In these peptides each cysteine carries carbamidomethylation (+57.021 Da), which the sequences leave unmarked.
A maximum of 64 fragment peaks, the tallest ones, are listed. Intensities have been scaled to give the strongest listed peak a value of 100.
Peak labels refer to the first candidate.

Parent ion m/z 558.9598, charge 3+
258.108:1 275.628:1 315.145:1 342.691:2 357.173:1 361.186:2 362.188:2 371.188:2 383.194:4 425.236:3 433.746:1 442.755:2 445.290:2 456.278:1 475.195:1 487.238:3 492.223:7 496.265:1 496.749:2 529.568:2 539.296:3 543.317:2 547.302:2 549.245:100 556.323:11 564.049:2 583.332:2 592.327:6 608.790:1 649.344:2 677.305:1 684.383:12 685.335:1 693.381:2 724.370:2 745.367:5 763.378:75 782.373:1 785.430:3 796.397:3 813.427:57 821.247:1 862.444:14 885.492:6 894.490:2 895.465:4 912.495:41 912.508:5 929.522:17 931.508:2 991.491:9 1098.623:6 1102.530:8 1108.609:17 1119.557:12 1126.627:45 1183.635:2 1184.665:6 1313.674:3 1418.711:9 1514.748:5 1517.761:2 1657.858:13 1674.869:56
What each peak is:
361.186 → y3+
492.223 → y4+
549.245 → y5+
763.378 → y6+
862.444 → y7+
991.491 → y8+
1119.557 → y9+
1418.711 → y11+
556.323 → b4+
684.383 → b5+
342.691 → b5++
813.427 → b6+
912.495 → b7+
1126.627 → b8+
592.327 → b9++
475.195 → y4-NH3+
745.367 → y6-H2O+
487.238 → y8-H2O++
1102.530 → y9-NH3+
539.296 → b4-NH3+
796.397 → b6-NH3+
894.490 → b7-H2O+
895.465 → b7-NH3+
1108.609 → b8-H2O+
785.430 → a6+
1674.869 → precursor+
258.108 → internal-QE
315.145 → internal-QW
Assignment: KQWLQEVK(hib)GMADR (90%)
Mods: hydroxyisobutyrylation on K8
Calculated monoisotopic mass: 1673.8559 Da
Mass error: +1.0 ppm
Protein match: Aspartate aminotransferase, mitochondrial (Got2, P05202)
Location: 338-350
Protein's organism: Mus musculus

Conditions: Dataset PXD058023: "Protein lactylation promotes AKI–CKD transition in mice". The analysed material came from Mus musculus. Recorded for this sample: material: kidney. Digestion was done with trypsin. Spectra were acquired on timsTOF Pro. Processing: isotope clusters collapsed and converted to charge 1; other peaks left as measured.